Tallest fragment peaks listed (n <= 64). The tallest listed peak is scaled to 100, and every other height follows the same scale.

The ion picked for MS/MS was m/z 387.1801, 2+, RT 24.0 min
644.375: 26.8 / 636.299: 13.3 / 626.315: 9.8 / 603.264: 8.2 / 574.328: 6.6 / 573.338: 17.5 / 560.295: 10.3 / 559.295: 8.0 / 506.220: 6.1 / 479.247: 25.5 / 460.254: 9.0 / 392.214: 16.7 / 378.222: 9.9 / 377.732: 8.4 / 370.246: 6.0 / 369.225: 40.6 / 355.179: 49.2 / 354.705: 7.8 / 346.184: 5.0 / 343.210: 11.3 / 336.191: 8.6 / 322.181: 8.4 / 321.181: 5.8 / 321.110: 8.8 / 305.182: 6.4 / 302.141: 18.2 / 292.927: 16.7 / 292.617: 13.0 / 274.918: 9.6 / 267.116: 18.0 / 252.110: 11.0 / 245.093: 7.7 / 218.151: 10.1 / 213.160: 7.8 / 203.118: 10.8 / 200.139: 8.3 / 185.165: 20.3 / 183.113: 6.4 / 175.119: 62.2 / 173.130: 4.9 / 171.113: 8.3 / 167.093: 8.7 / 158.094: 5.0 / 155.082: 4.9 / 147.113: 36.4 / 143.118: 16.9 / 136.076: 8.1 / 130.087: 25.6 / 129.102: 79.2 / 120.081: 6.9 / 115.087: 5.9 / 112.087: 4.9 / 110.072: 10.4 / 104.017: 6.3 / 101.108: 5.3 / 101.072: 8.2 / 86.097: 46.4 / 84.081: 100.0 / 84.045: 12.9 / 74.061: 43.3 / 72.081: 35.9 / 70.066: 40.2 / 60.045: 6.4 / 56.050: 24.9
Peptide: M(ox)FSSSAK
Certainty: probable
Chemical formula: C32H52N8O12S
Monoisotopic mass: 772.3425 Da
Mass error: +4.0 ppm
Bond coverage: 6 of 6
Taxon: Homo sapiens
Neutral mass: 772.346 Da
Order not shown by the fragments: none
Peak assignments:
84.081 K-NH3 immonium
129.102 y1-H2O
355.179 p-CH4SO++
147.113 y1
130.087 y1-NH3
479.247 y5
267.116 a2
392.214 y4
218.151 y2
626.315 y6
200.139 y2-H2O
120.081 F immonium
60.045 S immonium
305.182 y3
101.108 K immonium

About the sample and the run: Source species: Homo sapiens. The sample: material: anti-Flag immunoprecipitate from whole-cell lysate; extract: Flag affinity pull-down, SDS-PAGE gel bands. Peptides were generated by digestion with trypsin. Mass spectrometer: Q Exactive HF. Fragmentation method: HCD.